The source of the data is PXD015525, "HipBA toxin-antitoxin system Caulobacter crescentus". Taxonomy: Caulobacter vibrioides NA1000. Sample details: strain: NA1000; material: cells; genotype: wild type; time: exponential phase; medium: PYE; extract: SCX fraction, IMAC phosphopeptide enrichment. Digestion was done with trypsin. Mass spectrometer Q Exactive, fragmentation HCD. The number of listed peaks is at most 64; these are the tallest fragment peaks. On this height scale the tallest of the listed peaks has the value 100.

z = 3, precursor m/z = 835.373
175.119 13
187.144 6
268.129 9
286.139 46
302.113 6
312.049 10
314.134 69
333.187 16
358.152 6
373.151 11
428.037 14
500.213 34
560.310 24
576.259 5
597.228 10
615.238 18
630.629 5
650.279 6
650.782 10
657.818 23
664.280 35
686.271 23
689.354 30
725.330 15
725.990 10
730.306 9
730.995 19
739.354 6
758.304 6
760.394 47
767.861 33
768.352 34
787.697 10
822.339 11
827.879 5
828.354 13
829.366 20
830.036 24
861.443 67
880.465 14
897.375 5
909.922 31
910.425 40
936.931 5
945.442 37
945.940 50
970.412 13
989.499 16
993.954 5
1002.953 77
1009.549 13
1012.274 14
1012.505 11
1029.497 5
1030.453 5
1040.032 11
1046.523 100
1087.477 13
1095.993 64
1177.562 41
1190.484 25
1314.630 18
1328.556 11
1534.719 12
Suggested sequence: (+27.99)-DGLWDAFHGYHMGQTAENIASR (moderate, 80%); or something unlisted (very low, 20%)
Measured neutral mass: 2503.097 Da
Fragment ions: 175.119 y1 | 286.139 a3 | 302.113 internal WD | 314.134 b3 | 333.187 y3 | 358.152 internal HGY | 373.151 internal WDA | 500.213 b4 | 560.310 y5 | 597.228 b5-H2O | 615.238 b5 | 657.818 y12^2+ | 664.280 b11^2+ | 686.271 b6 | 689.354 y6 | 730.995 y19^3+ | 739.354 y13^2+ | 758.304 b13^2+ | 760.394 y7 | 767.861 y14^2+ | 787.697 y21^3+ | 822.339 b14^2+ | 827.879 y15-NH3^2+ | 829.366 precursor-H2O^3+ | 861.443 y8 | 909.922 y16^2+ | 910.425 y16^2+ isotope | 936.931 y17-NH3^2+ | 945.442 y17^2+ | 945.940 y17^2+ isotope | 970.412 b8 | 989.499 y9 | 993.954 y18-H2O^2+ | 1002.953 y18^2+ | 1029.497 y10-NH3 | 1046.523 y10 | 1087.477 y19-NH3^2+ | 1095.993 y19^2+ | 1177.562 y11 | 1190.484 b10 | 1314.630 y12 | 1534.719 y14